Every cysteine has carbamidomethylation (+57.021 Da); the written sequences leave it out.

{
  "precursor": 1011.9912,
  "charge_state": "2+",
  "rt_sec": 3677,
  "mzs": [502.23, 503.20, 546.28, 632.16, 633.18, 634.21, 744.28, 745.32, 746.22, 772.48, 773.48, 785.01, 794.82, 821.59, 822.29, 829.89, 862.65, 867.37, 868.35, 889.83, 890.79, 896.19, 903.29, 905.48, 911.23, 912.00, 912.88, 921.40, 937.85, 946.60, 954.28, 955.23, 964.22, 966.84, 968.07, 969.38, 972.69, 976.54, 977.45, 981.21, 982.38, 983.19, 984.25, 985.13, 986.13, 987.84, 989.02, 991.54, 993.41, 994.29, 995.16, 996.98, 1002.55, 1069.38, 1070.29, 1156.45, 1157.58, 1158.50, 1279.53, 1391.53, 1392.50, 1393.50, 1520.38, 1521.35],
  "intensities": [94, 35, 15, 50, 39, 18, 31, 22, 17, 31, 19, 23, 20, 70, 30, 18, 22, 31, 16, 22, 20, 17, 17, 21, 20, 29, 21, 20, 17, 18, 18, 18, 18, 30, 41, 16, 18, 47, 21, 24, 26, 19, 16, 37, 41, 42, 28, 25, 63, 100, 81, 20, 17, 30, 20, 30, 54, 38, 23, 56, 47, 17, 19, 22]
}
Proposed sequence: ADIIFFCSPNNPTGAAATR, probability 90%
Elemental formula: C88H135N25O28S; Calculated mass: 2021.9629 Da; Mass error: +2.4 ppm; Explained intensity: 15%; Cleavages seen: 6 of 18; Neutral mass: 2021.968 Da
Peak labels: 976.54 = y18++, 867.37 = b7, 744.28 = y8, 1069.38 = y11, 1156.45 = y12, 1279.53 = b11, 862.65 = y16++, 1070.29 = y11 isotope, 954.28 = b8, 868.35 = b7 isotope, 546.28 = y6

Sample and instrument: Enzyme: trypsin. Fragmentation by CID. MS2 resolution: low (0.5 m/z tolerance).